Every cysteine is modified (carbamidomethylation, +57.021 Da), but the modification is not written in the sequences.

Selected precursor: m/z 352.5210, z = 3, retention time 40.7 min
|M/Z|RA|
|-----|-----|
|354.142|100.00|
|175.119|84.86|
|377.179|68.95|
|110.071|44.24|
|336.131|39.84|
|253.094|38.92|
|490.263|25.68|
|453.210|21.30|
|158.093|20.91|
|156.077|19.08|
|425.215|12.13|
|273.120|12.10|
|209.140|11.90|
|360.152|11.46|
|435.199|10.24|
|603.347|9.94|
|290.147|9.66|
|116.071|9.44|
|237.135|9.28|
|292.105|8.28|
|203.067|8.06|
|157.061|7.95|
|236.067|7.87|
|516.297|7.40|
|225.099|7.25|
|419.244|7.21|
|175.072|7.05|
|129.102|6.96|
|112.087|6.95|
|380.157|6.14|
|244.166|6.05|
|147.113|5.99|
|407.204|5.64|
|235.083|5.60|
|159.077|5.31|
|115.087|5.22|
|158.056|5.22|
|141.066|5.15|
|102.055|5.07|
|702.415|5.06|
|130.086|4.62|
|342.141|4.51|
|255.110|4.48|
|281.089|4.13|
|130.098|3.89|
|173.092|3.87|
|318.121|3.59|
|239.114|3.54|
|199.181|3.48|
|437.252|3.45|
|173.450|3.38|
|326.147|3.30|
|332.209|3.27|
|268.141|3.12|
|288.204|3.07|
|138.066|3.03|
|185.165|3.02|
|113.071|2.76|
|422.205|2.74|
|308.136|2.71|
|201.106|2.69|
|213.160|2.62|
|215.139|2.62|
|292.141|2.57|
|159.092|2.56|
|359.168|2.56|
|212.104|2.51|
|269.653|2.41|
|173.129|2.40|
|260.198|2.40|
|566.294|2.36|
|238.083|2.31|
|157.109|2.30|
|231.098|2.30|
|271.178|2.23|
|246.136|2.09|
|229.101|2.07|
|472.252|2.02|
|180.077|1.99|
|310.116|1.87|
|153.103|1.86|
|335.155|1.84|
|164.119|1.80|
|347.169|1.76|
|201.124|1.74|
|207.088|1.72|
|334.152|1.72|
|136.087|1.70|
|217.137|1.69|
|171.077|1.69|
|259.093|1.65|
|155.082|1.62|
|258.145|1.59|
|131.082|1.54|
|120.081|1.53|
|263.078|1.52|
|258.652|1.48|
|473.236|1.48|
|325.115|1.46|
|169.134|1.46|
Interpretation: TDHVIISDR
Estimated probability: 0.99
Formula: C44H74N14O16; Calculated monoisotopic mass: 1054.5407 Da; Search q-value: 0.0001; Protein match: Adenylosuccinate synthetase (purA, O68581); Species: Fusobacterium nucleatum; Observed mass: 1054.541 Da
Interpreted peaks: b3 (354.142), y1 (175.119), y3 (377.179), imm. H (110.071), b3-H2O (336.131), internal-DH (253.094), y4 (490.263), b4 (453.210), y1-NH3 (158.093), a4 (425.215), y2-NH3 (273.120), internal-HV-CO (209.140), y3-NH3 (360.152), b4-H2O (435.199), y5 (603.347), y2 (290.147), internal-HV (237.135), internal-SD (203.067), internal-DH-CO (225.099), internal-SD-CO (175.072), imm. R-NH3 (112.087), y6 (702.415), a3 (326.147), internal-VI-CO (185.165), internal-VI (213.160), y3-H2O (359.168), internal-IS-CO (173.129), b5 (566.294), y1-H2O (157.109), y4-H2O (472.252), internal-IS (201.124), y4-NH3 (473.236)

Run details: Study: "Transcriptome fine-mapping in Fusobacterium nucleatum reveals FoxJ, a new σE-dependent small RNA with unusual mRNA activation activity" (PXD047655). The sample comes from Fusobacterium nucleatum subsp. nucleatum ATCC 23726. Sample conditions: strain: ATCC 23726; material: cells; genome: NZ_CP028109.1. Protease for the digest: trypsin. Instrument and fragmentation method: Orbitrap Fusion, HCD.